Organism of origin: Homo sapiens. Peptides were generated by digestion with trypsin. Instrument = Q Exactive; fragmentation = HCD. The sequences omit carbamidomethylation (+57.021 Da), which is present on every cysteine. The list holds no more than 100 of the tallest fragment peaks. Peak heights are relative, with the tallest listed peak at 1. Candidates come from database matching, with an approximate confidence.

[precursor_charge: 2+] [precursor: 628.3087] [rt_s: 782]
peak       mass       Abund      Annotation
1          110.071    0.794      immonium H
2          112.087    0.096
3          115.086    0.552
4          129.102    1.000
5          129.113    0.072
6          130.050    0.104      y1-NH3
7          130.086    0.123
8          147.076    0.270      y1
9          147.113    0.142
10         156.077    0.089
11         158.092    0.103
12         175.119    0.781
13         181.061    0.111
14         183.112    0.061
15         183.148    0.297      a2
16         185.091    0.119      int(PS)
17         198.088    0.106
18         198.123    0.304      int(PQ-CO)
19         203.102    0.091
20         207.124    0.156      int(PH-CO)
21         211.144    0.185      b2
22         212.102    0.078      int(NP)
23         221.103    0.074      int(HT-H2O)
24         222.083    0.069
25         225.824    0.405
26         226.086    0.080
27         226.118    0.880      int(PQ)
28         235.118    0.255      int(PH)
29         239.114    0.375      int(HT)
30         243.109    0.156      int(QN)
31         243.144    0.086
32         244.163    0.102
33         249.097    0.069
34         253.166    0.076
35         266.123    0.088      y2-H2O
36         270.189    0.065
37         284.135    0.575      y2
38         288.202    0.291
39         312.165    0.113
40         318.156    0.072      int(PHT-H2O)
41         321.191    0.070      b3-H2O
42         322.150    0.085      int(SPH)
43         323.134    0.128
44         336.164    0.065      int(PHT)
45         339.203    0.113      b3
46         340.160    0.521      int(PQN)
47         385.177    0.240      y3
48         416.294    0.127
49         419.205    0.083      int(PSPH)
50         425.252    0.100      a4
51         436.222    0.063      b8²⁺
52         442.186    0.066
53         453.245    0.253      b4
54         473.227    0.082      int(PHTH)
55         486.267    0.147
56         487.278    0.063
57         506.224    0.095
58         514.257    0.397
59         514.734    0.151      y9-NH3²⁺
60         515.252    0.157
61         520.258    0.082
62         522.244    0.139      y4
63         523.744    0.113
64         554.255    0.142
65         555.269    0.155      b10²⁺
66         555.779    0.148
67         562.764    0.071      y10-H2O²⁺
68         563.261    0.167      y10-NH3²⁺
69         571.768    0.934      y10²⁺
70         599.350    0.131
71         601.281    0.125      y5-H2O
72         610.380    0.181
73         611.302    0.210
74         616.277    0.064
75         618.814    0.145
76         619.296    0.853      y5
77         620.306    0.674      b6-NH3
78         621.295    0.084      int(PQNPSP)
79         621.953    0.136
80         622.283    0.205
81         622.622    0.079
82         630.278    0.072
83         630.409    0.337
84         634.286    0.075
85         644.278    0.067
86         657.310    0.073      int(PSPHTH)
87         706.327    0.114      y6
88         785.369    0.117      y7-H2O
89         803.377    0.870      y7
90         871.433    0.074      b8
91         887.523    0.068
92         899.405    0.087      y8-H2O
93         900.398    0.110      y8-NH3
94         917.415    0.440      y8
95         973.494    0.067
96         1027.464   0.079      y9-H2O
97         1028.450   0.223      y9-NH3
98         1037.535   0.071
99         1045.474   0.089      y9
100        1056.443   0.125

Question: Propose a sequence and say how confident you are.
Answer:
#1 IPQNPSPHTHQ (confidence 0.99)

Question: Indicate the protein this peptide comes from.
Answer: AT-rich interactive domain-containing protein 2 (ARID2, Q68CP9), residues 684 to 694.

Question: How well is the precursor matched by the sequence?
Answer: Calculated m/z: 628.3125; error: -6.1 ppm.

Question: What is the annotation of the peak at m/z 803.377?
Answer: The m/z 803.377 peak is y7, meaning the last 7 residues (PSPHTHQ), charge 1+.

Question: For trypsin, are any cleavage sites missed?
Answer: Missed cleavages: none.